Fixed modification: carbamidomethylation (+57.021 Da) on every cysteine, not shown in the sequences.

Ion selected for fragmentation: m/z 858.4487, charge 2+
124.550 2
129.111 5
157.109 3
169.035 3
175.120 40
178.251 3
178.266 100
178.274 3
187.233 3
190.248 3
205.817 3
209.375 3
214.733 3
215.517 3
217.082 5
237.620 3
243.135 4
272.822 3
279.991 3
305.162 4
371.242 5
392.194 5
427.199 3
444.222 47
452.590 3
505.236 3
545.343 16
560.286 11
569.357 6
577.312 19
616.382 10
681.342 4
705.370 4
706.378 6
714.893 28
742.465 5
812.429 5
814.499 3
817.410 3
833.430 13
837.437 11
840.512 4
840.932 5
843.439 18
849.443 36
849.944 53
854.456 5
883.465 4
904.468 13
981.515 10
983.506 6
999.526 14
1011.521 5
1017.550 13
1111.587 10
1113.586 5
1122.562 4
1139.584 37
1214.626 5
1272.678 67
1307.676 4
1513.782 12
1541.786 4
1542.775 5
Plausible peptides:
1. ASERPSALAGAQPASFR: 99%
Modified residues: none
Chemical formula: C73H118N24O24
Mass error: +4.5 ppm
Share of listed intensity explained: 61%
Backbone bonds with an ion: 9 of 16
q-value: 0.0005
Source protein: Hypothetical conserved protein (RHE_CH02327, Q2K7S9)
Protein's organism: Rhizobium etli
Residues the ladder does not order: A1-E3, P5-A7, G10-A11, P13-A14, S15-F16
Ions assigned:
124.550 2 ?
129.111 5 ?
157.109 3 y1-H2O+
169.035 3 ?
175.120 40 y1+
178.251 3 ?
178.266 100 ?
178.274 3 ?
187.233 3 ?
190.248 3 ?
205.817 3 ?
209.375 3 ?
214.733 3 ?
215.517 3 ?
217.082 5 internal SE
237.620 3 ?
243.135 4 ?
272.822 3 ?
279.991 3 ?
305.162 4 y2-NH3+
371.242 5 ?
392.194 5 y3-NH3+
427.199 3 b4-NH3+
444.222 47 b4+
452.590 3 ?
505.236 3 ?
545.343 16 ?
560.286 11 y5-NH3+
569.357 6 ?
577.312 19 y5+
616.382 10 ?
681.342 4 ?
705.370 4 y6+
706.378 6 y14-NH3++
714.893 28 y14++
742.465 5 ?
812.429 5 b8+
814.499 3 ?
817.410 3 ?
833.430 13 y8+
837.437 11 ?
840.512 4 ?
840.932 5 ?
843.439 18 ?
849.443 36 precursor-H2O++
849.944 53 precursor-H2O++ iso1
854.456 5 ?
883.465 4 b9+
904.468 13 y9+
981.515 10 ?
983.506 6 ?
999.526 14 ?
1011.521 5 b11+
1017.550 13 y10+
1111.587 10 a12+
1113.586 5 ?
1122.562 4 b12-NH3+
1139.584 37 b12+
1214.626 5 ?
1272.678 67 y13+
1307.676 4 b14+
1513.782 12 a16+
1541.786 4 b16+
1542.775 5 ?

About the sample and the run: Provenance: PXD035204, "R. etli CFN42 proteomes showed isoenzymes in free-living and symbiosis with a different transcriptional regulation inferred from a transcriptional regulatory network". Organism(s): Rhizobium etli CFN 42. Experimental condition: strain: CFN42; material: bacteroids from root nodules; setting: symbiosis with Phaseolus vulgaris; time: 18 days post-inoculation. Protein digestion was performed with trypsin. MS2 spectra: HCD, acquired on LTQ.